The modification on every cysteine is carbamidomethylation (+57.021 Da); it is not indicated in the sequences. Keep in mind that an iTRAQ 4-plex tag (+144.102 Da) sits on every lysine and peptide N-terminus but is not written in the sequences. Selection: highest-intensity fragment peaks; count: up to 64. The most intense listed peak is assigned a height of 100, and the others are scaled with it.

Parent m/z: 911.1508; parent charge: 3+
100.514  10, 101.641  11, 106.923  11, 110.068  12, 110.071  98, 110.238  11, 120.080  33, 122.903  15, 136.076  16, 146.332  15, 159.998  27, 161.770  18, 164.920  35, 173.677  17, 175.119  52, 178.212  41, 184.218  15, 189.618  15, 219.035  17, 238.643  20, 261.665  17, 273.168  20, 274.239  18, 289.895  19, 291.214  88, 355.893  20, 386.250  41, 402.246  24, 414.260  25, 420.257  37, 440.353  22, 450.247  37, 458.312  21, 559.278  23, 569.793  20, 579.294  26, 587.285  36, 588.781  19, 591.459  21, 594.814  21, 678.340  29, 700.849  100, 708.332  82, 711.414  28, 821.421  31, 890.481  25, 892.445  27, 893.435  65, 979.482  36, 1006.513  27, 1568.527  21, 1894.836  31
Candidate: AYAEELASHGLNVILISQEEEK (99%)
Modifications: only the fixed ones | Formula: C115[13C]6H195N29[15N]2O40 | Calculated monoisotopic mass: 2730.4320 Da | Intensity explained: 49% | Backbone bonds with an ion: 13 of 21 | Species: Mus musculus | Measured neutral mass: 2730.431 Da
Fragment ions:
- 700.849: b12++
- 110.071: immonium H
- 291.214: y1
- 708.332: b5
- 893.435: y6
- 420.257: y2
- 450.247: b3
- 979.482: b8
- 587.285: b10++
- 821.421: b6
- 678.340: y4
- 892.445: b7
- 1006.513: y7
- 579.294: b4
- 402.246: y2-H2O
- 136.076: immonium Y

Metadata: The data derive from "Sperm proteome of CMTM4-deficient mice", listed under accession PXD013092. The sample material stems from Mus musculus. Recorded for this sample: material: sperm; itraq mix: Cmtm4 knockout and wild type. Protease: trypsin. Instrument: Q Exactive.